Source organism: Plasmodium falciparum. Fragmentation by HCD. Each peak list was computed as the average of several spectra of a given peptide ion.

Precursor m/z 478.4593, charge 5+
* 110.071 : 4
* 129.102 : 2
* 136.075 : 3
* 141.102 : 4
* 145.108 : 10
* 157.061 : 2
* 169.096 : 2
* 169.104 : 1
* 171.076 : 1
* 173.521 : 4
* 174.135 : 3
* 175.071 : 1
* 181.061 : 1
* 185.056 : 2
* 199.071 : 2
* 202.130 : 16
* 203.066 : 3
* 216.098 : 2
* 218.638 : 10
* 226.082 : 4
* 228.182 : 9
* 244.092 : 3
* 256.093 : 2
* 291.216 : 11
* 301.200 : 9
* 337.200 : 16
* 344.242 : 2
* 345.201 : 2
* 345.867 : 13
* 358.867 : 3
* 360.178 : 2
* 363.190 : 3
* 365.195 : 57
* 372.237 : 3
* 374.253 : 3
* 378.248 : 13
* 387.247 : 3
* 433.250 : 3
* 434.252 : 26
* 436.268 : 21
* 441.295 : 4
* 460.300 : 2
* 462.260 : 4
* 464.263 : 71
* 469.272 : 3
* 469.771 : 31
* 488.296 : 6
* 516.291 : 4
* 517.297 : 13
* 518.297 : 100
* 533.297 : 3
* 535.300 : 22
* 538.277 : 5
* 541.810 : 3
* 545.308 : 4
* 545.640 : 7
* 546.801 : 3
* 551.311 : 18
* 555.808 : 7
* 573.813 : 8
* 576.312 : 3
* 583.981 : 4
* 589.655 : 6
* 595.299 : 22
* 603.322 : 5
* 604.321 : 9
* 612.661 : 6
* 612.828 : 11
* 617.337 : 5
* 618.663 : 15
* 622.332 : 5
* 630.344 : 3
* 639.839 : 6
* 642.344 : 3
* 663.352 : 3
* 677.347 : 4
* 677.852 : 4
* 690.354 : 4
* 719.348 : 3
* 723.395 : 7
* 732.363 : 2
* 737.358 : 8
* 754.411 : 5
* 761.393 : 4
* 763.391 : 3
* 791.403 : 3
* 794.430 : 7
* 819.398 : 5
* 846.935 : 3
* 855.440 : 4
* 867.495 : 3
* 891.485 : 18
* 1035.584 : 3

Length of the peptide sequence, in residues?
Length: 17 residues.

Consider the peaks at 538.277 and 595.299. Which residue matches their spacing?
The match is glycine (G): gap 57.022, residue mass 57.021.

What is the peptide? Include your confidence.
(+144.10)-GYVASDTK(+144.10)NEPAK(+144.10)GC(+57.02)SK(+144.10)
Confidence in the match: 0.99

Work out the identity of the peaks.
291.216 y1 | 378.248 y2 | 538.277 y3 | 595.299 y4 | 867.495 y5 | 434.252 y5++ | 469.771 y6++ | 1035.584 y7 | 518.297 y7++ | 345.867 y7+++ | 639.839 y9++ | 551.311 y11+++ | 589.655 y12+++ | 618.663 y13+++ | 642.344 y14+++ | 202.130 b1 | 365.195 b2 | 464.263 b3 | 535.300 b4 | 622.332 b5 | 737.358 b6 | 555.808 b8++ | 612.828 b9++ | 677.347 b10++ | 761.393 b12++ | 573.813 y8-H2O++ | 604.321 b5-H2O | 719.348 b6-H2O | 546.801 b8-H2O++ | 174.135 a1 | 337.200 a2 | 436.268 a3 | 141.102 int(PA-CO) | 169.096 int(PA) | 175.071 int(SD-CO) | 185.056 int(SD-H2O) | 203.066 int(SD) | 216.098 int(NE-CO) | 226.082 int(NE-H2O) | 244.092 int(NE) | 344.242 int(AK(+144.10)) | 374.253 int(TK(+144.10)) | 387.247 int(K(+144.10)N) | 441.295 int(PAK(+144.10)) | 488.296 int(TK(+144.10)N) | 516.291 int(K(+144.10)NE) | 576.312 int(SDTK(+144.10)) | 603.322 int(DTK(+144.10)N) | 617.337 int(TK(+144.10)NE) | 136.075 immonium Y | 145.108 cleaved tag | 677.852 b10++ 13C

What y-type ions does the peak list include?
y1, y2, y3, y4, y5, y6, y7, y9, y11, y12, y13 and y14.

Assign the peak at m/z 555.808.
The ion b8++ gives the peak at m/z 555.808; it corresponds to the first 8 residues (GYVASDTK), charge 2+.